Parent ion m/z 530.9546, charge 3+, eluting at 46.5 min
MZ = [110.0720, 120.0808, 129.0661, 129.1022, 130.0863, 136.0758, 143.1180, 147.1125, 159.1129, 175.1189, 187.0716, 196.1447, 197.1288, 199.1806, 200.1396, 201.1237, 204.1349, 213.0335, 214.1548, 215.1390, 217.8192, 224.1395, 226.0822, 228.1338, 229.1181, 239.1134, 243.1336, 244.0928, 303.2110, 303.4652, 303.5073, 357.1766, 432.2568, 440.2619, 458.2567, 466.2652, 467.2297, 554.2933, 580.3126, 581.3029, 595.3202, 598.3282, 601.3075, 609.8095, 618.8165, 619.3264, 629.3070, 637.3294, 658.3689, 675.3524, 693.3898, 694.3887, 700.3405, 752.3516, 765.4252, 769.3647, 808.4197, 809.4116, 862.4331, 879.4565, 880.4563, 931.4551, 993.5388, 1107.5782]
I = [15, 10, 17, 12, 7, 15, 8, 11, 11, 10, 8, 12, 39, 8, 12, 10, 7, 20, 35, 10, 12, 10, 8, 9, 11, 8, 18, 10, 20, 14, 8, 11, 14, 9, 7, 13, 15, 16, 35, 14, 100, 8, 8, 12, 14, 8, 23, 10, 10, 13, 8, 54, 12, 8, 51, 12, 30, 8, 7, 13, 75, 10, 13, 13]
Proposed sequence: QILENLDAVYERK (confident)
Chemical formula: C70H115N19O23
Calculated monoisotopic mass: 1589.8413 Da
Precursor error: +0.4 ppm
Matched intensity: 67%
Taxon: Drosophila melanogaster
Observed mass: 1589.842 Da
Residues whose order the peaks leave open: Q1-I2
Fragment ions: 147.1125 is y1; 303.2110 is y2; 432.2568 is y3; 595.3202 is y4; 694.3887 is y5; 765.4252 is y6; 880.4563 is y7; 993.5388 is y8; 1107.5782 is y9; 554.2933 is y9(2+); 618.8165 is y10(2+); 675.3524 is y11(2+); 129.1022 is y1-18; 130.0863 is y1-17; 862.4331 is y7-18; 609.8095 is y10-18(2+); 224.1395 is b2-18; 466.2652 is b4-18; 580.3126 is b5-18; 693.3898 is b6-18; 808.4197 is b7-18; 809.4116 is b7-17; 879.4565 is b8-18; 214.1548 is a2; 187.0716 is DA internal; 200.1396 is NL-28 internal; 201.1237 is LD-28 internal; 215.1390 is LE-28 internal; 226.0822 is EN-18 internal; 228.1338 is NL internal; 229.1181 is LD internal; 243.1336 is LE internal; 244.0928 is EN internal; 357.1766 is LEN internal; 136.0758 is immonium Y

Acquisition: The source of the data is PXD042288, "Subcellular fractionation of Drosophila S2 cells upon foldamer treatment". Sample source (organism): Drosophila melanogaster. Sample details: material: cultured cells; medium: Schneider's Drosophila medium; time: 48 h. Digestion: trypsin. The fragmentation method was HCD, and the measurements were made on Q Exactive HF.